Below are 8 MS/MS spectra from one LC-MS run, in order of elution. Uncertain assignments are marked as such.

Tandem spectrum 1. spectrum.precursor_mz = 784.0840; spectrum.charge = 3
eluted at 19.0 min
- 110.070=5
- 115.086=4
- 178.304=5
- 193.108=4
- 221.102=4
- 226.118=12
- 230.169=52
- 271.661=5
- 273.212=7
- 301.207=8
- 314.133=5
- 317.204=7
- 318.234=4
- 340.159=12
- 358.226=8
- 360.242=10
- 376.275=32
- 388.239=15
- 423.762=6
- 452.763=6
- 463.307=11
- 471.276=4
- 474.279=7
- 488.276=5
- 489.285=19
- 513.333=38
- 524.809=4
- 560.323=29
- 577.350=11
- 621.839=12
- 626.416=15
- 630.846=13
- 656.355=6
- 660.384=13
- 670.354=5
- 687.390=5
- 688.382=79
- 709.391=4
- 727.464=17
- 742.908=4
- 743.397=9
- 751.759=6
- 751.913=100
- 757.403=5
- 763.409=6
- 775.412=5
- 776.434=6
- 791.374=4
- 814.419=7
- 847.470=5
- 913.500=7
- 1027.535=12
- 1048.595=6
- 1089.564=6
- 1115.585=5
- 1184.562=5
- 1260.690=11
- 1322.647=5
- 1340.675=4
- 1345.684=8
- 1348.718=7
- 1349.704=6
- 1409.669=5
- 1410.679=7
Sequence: (tmt)-AVVYRETDPSPEERDK(tmt) with an M+1 precursor
Posterior probability: 0.30
Runners-up: something else - 0.70
Peak labels: {"cleaved tag": 230.169, "a1": 273.212, "b1": 301.207, "y1": 376.275, "b6++": 474.279, "b7++": 524.809, "b9-H2O++": 621.839, "b9++": 630.846, "y4": 776.434, "b7": 1048.595, "y7": 1089.564, "b9": 1260.690}

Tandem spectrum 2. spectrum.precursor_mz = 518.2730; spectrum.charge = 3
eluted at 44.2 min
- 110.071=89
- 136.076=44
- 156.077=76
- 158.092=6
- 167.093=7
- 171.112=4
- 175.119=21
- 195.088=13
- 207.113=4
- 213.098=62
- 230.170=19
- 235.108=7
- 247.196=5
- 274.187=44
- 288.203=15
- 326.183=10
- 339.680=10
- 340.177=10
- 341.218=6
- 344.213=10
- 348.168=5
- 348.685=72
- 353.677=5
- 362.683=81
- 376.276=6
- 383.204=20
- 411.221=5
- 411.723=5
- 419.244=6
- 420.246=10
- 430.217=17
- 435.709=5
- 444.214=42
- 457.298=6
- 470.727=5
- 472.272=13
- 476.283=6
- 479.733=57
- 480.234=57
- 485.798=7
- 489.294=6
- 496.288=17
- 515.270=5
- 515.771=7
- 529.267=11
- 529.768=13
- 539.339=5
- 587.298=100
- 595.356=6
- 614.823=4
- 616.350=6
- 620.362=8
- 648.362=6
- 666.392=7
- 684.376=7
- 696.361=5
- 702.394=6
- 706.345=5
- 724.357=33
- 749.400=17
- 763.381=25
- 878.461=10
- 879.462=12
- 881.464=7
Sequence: (tmt)-NQDHYAVLGLGH
Posterior probability: 0.99
Runners-up: -
Backbone bonds with an ion: 11 of 11
Specificity: one end was not made by the enzyme
Peak labels: {"imm H": 110.071, "imm Y": 136.076, "y1": 156.077, "int. AV": 171.112, "y2-H2O": 195.088, "int. YA-CO": 207.113, "y2": 213.098, "cleaved tag": 230.170, "int. YA": 235.108, "y3": 326.183, "int. AVLG": 341.218, "b1": 344.213, "b4-H2O++": 353.677, "b4++": 362.683, "y4": 383.204, "b5++": 444.214, "b6-H2O++": 470.727, "b2": 472.272, "b6++": 479.733, "b6++ iso1": 480.234, "y5": 496.288, "b7++": 529.267, "b7++ iso1": 529.768, "b3": 587.298, "y6": 595.356, "y7": 666.392, "a4": 696.361, "b4-H2O": 706.345, "b4": 724.357}

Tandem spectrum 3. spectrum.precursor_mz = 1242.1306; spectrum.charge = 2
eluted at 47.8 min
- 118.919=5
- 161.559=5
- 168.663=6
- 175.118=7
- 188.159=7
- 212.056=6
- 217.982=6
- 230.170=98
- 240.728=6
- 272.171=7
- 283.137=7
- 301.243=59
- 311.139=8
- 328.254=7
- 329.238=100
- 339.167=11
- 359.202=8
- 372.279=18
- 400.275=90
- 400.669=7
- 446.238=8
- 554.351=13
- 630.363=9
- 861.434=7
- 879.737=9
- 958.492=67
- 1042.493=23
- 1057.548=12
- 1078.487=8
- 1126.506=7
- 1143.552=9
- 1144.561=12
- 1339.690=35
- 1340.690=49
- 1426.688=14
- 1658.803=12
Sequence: (tmt)-VAPGPSSGC(cam)TPGQVPGSSALSSPR with an M+1 precursor
Posterior probability: 0.90
Runners-up: (tmt)-VAPGPSSGC(cam)TPGQ(deam)VPGSSALSSPR - 0.05
Backbone bonds with an ion: 12 of 23
Species: Mus musculus
Peak labels under the best match: {"y1": 175.118, "cleaved tag": 230.170, "y2": 272.171, "int. PGQ": 283.137, "a1": 301.243, "b1": 329.238, "int. PGPS": 339.167, "y3": 359.202, "a2": 372.279, "b2": 400.275, "y4": 446.238, "b4": 554.351, "y6": 630.363, "y9": 861.434, "y10": 958.492, "y11": 1057.548, "b10": 1143.552, "b10 iso1": 1144.561, "y14": 1339.690, "y14 iso1": 1340.690}

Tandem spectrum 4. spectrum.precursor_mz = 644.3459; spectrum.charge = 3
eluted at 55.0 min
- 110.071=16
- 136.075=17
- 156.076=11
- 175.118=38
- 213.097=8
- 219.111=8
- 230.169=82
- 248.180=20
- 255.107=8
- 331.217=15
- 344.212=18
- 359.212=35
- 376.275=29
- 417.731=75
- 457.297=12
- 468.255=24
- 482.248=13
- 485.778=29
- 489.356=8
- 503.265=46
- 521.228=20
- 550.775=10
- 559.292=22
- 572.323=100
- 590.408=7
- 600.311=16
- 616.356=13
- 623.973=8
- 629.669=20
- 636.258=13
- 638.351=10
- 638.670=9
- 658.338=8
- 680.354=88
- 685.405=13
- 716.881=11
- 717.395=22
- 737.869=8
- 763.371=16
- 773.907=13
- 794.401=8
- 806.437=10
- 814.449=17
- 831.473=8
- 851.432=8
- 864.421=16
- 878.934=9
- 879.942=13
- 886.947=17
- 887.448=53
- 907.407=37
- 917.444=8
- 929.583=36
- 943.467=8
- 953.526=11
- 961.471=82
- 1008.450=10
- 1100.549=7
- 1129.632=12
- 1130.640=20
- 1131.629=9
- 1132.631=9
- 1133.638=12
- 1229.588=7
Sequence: (tmt)-NLDIERPTYTNLN(-nh3)R
Posterior probability: 0.75
Runners-up: something else - 0.25
Peak labels: {"imm Y": 136.075, "y1": 175.118, "cleaved tag": 230.169, "y2-NH3": 255.107, "b1": 344.212, "b2": 457.297, "b6++": 485.778, "y9-NH3++": 550.775, "y9++": 559.292, "b3": 572.323, "y5": 600.311, "prec-NH3+++": 638.670, "y11++": 680.354, "b4": 685.405, "b10++": 716.881, "y12++": 737.869, "y6": 763.371, "b11++": 773.907, "y13++": 794.401, "b5": 814.449, "y7": 864.421, "y8-H2O": 943.467, "b6-NH3": 953.526, "y8": 961.471, "y9-NH3": 1100.549, "y10-NH3": 1229.588}

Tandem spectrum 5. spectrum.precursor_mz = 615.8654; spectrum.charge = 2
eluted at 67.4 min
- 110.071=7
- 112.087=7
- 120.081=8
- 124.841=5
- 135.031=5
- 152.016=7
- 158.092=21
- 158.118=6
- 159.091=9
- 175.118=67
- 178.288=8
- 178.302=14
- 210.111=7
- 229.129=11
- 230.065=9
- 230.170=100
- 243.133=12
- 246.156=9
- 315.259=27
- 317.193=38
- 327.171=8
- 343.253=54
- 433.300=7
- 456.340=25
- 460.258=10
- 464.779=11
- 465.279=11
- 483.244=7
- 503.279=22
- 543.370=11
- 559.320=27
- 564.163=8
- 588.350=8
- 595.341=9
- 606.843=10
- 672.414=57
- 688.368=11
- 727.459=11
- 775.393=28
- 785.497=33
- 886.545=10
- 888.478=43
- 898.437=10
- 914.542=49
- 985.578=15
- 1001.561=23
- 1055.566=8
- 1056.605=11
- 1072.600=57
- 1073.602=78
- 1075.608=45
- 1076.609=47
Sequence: (tmt)-LISELEAAR
Posterior probability: 0.99
Runners-up: -
Backbone bonds with an ion: 8 of 8
Specificity: one end was not made by the enzyme
Peak labels: {"imm R-NH3": 112.087, "y1-NH3": 158.092, "y1": 175.118, "y2-NH3": 229.129, "cleaved tag": 230.170, "int. EL": 243.133, "y2": 246.156, "a1": 315.259, "y3": 317.193, "b1": 343.253, "b2": 456.340, "b3": 543.370, "y5": 559.320, "b4": 672.414, "y6": 688.368, "y7": 775.393, "b5": 785.497, "a6": 886.545, "y8": 888.478, "b6": 914.542, "b7": 985.578, "b8": 1056.605}

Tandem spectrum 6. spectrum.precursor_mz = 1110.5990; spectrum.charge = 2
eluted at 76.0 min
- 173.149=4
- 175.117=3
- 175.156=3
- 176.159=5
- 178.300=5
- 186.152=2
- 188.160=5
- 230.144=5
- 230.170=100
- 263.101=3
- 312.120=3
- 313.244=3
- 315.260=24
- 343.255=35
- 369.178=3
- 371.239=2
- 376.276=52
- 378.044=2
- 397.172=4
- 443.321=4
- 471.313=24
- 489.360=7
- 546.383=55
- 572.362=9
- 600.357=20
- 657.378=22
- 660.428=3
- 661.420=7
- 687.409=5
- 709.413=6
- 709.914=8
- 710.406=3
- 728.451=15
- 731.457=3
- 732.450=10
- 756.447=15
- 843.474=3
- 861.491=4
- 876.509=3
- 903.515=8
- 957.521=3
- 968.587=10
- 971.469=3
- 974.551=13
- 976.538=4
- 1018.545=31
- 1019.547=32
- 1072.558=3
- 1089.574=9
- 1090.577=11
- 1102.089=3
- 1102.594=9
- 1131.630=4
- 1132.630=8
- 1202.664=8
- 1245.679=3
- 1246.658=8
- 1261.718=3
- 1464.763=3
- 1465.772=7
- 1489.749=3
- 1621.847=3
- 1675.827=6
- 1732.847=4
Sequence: (tmt)-IQEGVFDINNEAN(deam)GIK(tmt)
Posterior probability: 0.60
Runners-up: (tmt)-IQEGVFDIN(deam)NEANGIK(tmt) - 0.40
Peak labels under the best match: {"cleaved tag": 230.170, "int. FD": 263.101, "a1": 315.260, "b1": 343.255, "y1": 376.276, "a2": 443.321, "b2": 471.313, "y2": 489.360, "y3": 546.383, "a3": 572.362, "b3": 600.357, "b4": 657.378, "a5": 728.451, "y5": 732.450, "b5": 756.447, "y6-H2O": 843.474, "y6": 861.491, "b6": 903.515, "y7-H2O": 957.521, "b7": 1018.545, "b7 iso1": 1019.547, "y8-NH3": 1072.558, "y8": 1089.574, "y8 iso1": 1090.577, "prec-NH3++": 1102.089, "b8": 1131.630, "y9": 1202.664, "b9": 1245.679, "y11": 1464.763, "y14-NH3": 1732.847}

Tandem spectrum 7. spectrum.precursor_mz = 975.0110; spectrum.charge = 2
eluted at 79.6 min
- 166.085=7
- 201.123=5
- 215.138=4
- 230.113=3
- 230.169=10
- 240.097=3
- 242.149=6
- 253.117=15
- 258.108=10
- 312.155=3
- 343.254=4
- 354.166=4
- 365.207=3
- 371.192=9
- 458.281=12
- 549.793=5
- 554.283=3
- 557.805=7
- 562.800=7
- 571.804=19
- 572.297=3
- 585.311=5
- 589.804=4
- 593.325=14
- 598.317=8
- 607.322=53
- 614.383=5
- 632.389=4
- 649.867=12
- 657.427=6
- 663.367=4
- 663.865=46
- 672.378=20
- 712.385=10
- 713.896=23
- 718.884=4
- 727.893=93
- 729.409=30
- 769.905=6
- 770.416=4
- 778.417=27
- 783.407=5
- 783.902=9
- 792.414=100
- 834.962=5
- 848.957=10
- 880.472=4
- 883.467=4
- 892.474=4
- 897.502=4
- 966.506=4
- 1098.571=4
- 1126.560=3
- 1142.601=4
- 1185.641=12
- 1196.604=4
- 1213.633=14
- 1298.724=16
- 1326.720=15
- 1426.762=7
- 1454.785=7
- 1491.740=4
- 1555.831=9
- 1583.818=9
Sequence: (tmt)-LDRDPASGTALQEISF
Posterior probability: 0.99
Runners-up: -
Backbone bonds with an ion: 12 of 15
Specificity: one end was not made by the enzyme
Peak labels: {"y1": 166.085, "int. IS": 201.123, "int. GTA": 230.113, "cleaved tag": 230.169, "int. QE-H2O": 240.097, "int. LQ": 242.149, "y2": 253.117, "int. QE": 258.108, "b1": 343.254, "int. LQE": 371.192, "b2": 458.281, "b9-H2O++": 562.800, "b9++": 571.804, "b10-H2O++": 598.317, "b10++": 607.322, "b3": 614.383, "b11++": 663.865, "b4-NH3": 712.385, "b12-H2O++": 718.884, "b12++": 727.893, "b4": 729.409, "b13-H2O++": 783.407, "b13-NH3++": 783.902, "b13++": 792.414, "b14++": 848.957, "b6-NH3": 880.472, "b15-H2O++": 883.467, "b15++": 892.474, "b6": 897.502, "prec-NH3++": 966.506, "b9": 1142.601, "a10": 1185.641, "b10-NH3": 1196.604, "b10": 1213.633, "a11": 1298.724, "b11": 1326.720, "b12": 1454.785, "y14": 1491.740, "a13": 1555.831, "b13": 1583.818}

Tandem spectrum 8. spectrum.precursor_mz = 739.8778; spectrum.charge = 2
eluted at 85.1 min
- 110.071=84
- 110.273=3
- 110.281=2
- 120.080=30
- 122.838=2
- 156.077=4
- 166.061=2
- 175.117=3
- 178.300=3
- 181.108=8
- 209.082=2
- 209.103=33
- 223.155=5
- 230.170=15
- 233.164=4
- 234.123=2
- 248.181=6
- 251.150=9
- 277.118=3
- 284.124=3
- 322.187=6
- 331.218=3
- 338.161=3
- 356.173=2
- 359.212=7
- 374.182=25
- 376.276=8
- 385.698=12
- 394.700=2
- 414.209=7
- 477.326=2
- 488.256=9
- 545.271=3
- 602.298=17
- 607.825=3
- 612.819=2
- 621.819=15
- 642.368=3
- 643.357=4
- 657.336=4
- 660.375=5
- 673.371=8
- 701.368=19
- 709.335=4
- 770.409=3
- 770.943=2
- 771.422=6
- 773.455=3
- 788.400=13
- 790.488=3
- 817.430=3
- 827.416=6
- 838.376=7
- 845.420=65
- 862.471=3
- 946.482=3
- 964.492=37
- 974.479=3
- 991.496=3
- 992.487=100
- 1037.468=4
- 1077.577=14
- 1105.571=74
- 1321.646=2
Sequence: (tmt)-EEGGVSGFLHAF
Posterior probability: 0.99
Runners-up: -
Backbone bonds with an ion: 11 of 11
Specificity: one end was not made by the enzyme
Peak labels: {"imm H": 110.071, "imm F": 120.080, "int. HA-CO": 181.108, "int. HA": 209.103, "int. LH-CO": 223.155, "cleaved tag": 230.170, "int. LH": 251.150, "int. LHA": 322.187, "a1": 331.218, "y3-H2O": 356.173, "b1": 359.212, "y3": 374.182, "b2": 488.256, "b3": 545.271, "b4": 602.298, "b10-H2O++": 612.819, "b10++": 621.819, "b11++": 657.336, "a5": 673.371, "b5": 701.368, "b6": 788.400, "a7": 817.430, "b7-H2O": 827.416, "b7": 845.420, "a8": 964.492, "b8-H2O": 974.479, "y10": 991.496, "b8": 992.487, "a9": 1077.577, "b9": 1105.571}

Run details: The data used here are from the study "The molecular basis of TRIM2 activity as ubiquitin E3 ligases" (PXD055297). The study covers Homo sapiens and Mus musculus. The sample: method: TMT isobaric labelling, high pH reversed-phase fractionation, nanoLC-MS/MS DDA; fraction: fraction 10. Proteolytic enzyme: trypsin. Fragmented by HCD.